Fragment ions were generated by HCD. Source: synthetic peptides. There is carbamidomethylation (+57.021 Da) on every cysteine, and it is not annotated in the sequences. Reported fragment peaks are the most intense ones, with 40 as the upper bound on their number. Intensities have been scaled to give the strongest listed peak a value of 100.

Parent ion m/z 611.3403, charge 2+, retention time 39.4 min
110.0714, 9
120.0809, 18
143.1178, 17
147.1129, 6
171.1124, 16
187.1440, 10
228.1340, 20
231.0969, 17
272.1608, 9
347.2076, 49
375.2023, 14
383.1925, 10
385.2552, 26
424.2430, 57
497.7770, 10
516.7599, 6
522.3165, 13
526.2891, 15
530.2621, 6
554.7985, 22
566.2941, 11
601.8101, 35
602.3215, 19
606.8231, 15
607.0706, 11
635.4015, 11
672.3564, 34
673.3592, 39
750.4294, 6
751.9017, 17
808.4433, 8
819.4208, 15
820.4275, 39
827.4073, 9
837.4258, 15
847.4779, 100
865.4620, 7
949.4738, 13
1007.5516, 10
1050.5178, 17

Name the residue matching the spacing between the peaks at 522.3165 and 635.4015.
The gap is 113.0850, which matches leucine or isoleucine (L/I), residue mass 113.0841.

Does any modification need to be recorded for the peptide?
No.

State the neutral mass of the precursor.
The calculation (m/z − 1.00728) × 2 returns 1220.666 Da.

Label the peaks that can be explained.
385.2552 -> y3 +PLR, 522.3165 -> y4 +H, 635.4015 -> y5 +L, 750.4294 -> y6 +D, 847.4779 -> y7 +P, 424.2430 -> y7 2+, 497.7770 -> y8 2+ +F, 526.2891 -> y9 2+ +G, 554.7985 -> y10 2+ +G, 171.1124 -> b2 +LG, 228.1340 -> b3 +G, 375.2023 -> b4 +F, 837.4258 -> b8, 819.4208 -> b8-H2O, 143.1178 -> a2, 347.2076 -> a4, 110.0714 -> imm. H, 120.0809 -> imm. F

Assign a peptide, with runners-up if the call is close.
LGGFPDLHPLR
Certainty: confident